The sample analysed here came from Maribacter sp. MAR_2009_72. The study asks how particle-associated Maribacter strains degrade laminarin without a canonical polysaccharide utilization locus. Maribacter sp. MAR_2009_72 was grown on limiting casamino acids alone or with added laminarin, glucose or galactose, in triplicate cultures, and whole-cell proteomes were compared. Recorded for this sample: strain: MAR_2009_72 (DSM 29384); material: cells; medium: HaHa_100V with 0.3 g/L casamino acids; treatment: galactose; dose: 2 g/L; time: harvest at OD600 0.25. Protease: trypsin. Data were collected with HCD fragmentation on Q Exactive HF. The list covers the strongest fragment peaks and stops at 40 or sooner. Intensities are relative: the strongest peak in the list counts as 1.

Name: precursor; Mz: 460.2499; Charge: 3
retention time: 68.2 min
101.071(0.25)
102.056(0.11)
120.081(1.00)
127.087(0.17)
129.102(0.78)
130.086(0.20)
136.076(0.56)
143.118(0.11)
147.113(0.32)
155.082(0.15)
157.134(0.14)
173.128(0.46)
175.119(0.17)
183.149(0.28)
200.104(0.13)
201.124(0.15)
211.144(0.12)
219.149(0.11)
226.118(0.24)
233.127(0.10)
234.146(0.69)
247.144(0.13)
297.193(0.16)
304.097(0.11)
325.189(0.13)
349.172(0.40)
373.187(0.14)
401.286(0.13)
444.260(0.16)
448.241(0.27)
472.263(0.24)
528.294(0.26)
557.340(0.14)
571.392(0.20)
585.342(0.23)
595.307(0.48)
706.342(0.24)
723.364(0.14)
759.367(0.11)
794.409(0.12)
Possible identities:
1. GPAVFLAQFVDSK | 99%
Modified residues: none
Elemental formula: C65H99N15O18
Monoisotopic mass: 1377.7293 Da
Precursor error: -1.0 ppm
Intensity explained: 67%
Assignments:
- 101.07: Imm-Q
- 120.08: Imm-F
- 127.09: a2
- 129.10: y1-H2O
- 130.09: y1-NH3
- 147.11: y1
- 155.08: b2
- 200.10: int AQ
- 219.15: int VF-CO
- 226.12: b3
- 234.15: y2
- 247.14: int VF
- 297.19: a4
- 325.19: b4
- 349.17: y3
- 444.26: a5
- 448.24: y4
- 472.26: b5
- 585.34: b6
- 595.31: y5
- 706.34: y6-NH3
- 723.36: y6
- 794.41: y7